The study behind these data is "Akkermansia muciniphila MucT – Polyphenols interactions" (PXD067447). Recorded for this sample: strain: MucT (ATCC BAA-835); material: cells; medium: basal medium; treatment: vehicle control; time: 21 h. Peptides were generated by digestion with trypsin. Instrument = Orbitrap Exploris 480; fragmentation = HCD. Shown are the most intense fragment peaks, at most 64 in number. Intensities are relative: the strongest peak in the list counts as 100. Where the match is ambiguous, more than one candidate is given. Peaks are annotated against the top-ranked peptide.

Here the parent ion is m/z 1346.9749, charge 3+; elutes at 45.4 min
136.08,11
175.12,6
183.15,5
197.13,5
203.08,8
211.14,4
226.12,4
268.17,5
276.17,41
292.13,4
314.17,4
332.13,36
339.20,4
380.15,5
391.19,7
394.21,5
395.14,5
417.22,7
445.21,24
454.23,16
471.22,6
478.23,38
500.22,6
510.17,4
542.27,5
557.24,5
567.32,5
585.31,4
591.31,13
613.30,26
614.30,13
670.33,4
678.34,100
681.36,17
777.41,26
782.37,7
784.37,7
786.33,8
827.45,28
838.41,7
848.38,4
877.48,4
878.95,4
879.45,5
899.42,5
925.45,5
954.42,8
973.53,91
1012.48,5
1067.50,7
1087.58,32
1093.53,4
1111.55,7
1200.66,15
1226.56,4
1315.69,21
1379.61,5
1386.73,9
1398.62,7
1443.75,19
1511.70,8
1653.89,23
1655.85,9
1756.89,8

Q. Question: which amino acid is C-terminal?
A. R = arginine.

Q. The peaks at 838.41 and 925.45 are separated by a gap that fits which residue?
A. Spacing 87.04 -> serine (S), residue mass 87.03.

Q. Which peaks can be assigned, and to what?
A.
- y1 +R, 175.12
- y2 +T, 276.17
- y3 +D, 391.19
- y4 +S, 478.23
- y5 +I, 591.31
- y6 +S, 678.34
- y7 +V, 777.41
- y9 +PV, 973.53
- y10 +N, 1087.58
- y11 +L, 1200.66
- y12 +D, 1315.69
- y13 +A, 1386.73
- y14 +G, 1443.75
- y16 +PL, 1653.89
- y16^2, 827.45
- y17 +C, 1756.89
- y17^2, 878.95
- b2 +MA, 203.08
- b3 +E, 332.13
- b4 +L, 445.21
- b5 +P, 542.27
- b6 +A, 613.30
- b8 +PQ, 838.41
- b9 +S, 925.45
- b10 +S, 1012.48
- b11 +V, 1111.55
- b14 +DGD, 1398.62
- b15 +I, 1511.70
- b11-18, 1093.53
- a4, 417.22
- int LP-28, 183.15
- int PV, 197.13
- int LP, 211.14
- int PQ, 226.12
- int PLG, 268.17
- int YQ, 292.13
- int AEL, 314.17
- int PLGA, 339.20
- int TYD, 380.15
- int PAPQ, 394.21
- int YQC, 395.14
- int PLGAD, 454.23
- int DYQC, 510.17
- int PLGADL, 567.32
- immonium Y, 136.08
- y17^2+i, 879.45

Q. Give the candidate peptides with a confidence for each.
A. MAELPAPQSSVDGDITTYDYQCPLGADLNPVVSISDTR
Certainty: firm
Close rivals: none